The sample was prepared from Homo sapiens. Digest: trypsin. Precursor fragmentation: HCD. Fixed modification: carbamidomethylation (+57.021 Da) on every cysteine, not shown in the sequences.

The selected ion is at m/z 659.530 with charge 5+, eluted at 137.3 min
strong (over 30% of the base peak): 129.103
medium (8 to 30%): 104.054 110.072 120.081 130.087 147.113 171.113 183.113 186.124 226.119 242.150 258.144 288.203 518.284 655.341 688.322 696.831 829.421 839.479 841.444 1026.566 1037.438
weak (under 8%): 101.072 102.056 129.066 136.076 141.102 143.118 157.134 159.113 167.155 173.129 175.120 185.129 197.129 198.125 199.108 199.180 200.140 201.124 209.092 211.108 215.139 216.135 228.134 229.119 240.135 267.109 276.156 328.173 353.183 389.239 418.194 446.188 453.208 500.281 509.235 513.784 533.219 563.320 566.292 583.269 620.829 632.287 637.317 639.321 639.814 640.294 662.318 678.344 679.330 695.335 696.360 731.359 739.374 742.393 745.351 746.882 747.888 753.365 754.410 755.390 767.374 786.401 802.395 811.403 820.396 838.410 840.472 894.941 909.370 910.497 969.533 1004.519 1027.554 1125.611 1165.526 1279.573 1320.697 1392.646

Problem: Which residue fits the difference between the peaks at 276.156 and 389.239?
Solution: For a gap of 113.083, the match is leucine or isoleucine (L/I), with residue mass 113.084.

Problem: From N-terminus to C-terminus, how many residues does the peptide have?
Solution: Residue count: 28.

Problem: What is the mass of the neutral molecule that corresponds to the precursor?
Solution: 3292.614 Da [(m/z − 1.00728) × 5].

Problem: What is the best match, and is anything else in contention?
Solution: LNKQFRTEMEDLMSSKDDVGKSVHELEK 0.99

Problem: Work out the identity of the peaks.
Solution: 147.113 -> y1, 276.156 -> y2, 389.239 -> y3, 518.284 -> y4, 655.341 -> y5, 328.173 -> y5++, 754.410 -> y6, 841.444 -> y7, 969.533 -> y8, 1026.566 -> y9, 513.784 -> y9++, 1125.611 -> y10, 563.320 -> y10++, 620.829 -> y11++, 678.344 -> y12++, 742.393 -> y13++, 829.421 -> y15++, 894.941 -> y16++, 228.134 -> b2, 639.321 -> b10++, 1392.646 -> b11, 696.831 -> b11++, 753.365 -> b12++, 129.103 -> y1-H2O, 130.087 -> y1-NH3, 258.144 -> y2-H2O, 500.281 -> y4-H2O, 211.108 -> b2-NH3, 566.292 -> b9-NH3++, 688.322 -> b11-NH3++, 200.140 -> a2, 186.124 -> GK internal, 198.125 -> SK-H2O internal, 201.124 -> DL-CO internal, 216.135 -> SK internal, 229.119 -> DL internal, 267.109 -> HE internal, 418.194 -> SSKD internal, 446.188 -> SKDD internal, 453.208 -> SVHE internal, 509.235 -> HELE internal, 101.072 -> imm(Q), 102.056 -> imm(E), 104.054 -> imm(M), 110.072 -> imm(H), 120.081 -> imm(F)